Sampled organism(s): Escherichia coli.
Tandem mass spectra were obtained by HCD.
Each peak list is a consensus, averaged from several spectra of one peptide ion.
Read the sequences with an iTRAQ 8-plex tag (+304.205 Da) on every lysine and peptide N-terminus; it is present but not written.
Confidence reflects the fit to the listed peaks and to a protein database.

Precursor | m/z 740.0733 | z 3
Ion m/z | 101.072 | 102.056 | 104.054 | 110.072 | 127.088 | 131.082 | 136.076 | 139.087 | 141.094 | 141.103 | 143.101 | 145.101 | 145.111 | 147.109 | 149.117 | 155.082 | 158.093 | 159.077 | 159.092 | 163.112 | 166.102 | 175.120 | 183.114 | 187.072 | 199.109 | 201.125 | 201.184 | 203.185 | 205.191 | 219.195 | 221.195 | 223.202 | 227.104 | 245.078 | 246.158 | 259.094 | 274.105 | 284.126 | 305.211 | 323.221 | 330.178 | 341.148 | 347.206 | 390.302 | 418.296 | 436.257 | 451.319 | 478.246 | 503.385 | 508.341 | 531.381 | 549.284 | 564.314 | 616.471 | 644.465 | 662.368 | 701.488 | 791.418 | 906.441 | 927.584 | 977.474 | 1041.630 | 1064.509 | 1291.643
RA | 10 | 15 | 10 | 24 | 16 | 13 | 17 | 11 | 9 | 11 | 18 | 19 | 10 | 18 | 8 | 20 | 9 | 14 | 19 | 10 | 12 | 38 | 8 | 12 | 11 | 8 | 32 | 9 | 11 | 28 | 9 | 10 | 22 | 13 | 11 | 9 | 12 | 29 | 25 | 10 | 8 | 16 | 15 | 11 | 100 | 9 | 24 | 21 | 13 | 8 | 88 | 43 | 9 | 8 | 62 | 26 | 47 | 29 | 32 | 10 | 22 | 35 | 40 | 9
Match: LLIGPEGGLSADEIAMTAR
Certainty: 99%
Modified residues: only the fixed ones
Theoretical neutral mass: 2217.1982 Da
Share of listed intensity explained: 72%
Bonds covered: 16 of 18
Stretches of unproven order: P5-E6
Peak labels:
- imm E, 102.056
- imm M, 104.054
- internal-GP-CO, 127.088
- internal-SA-CO, 131.082
- internal-GP, 155.082
- y1-NH3, 158.093
- internal-SA, 159.077
- y1, 175.120
- internal-LS-H2O, 183.114
- internal-EG, 187.072
- internal-PE-CO, 199.109
- internal-LS, 201.125
- internal-PE, 227.104
- internal-DE, 245.078
- y2, 246.158
- internal-SAD, 274.105
- internal-GPE, 284.126
- tag ion, 305.211
- y3-NH3, 330.178
- internal-GPEG, 341.148
- y3, 347.206
- a1, 390.302
- b1, 418.296
- y4, 478.246
- a2, 503.385
- b2, 531.381
- y5, 549.284
- a3, 616.471
- b3, 644.465
- y6, 662.368
- b4, 701.488
- y7, 791.418
- y8, 906.441
- b6, 927.584
- y9, 977.474
- b8, 1041.630
- y10, 1064.509
- y13, 1291.643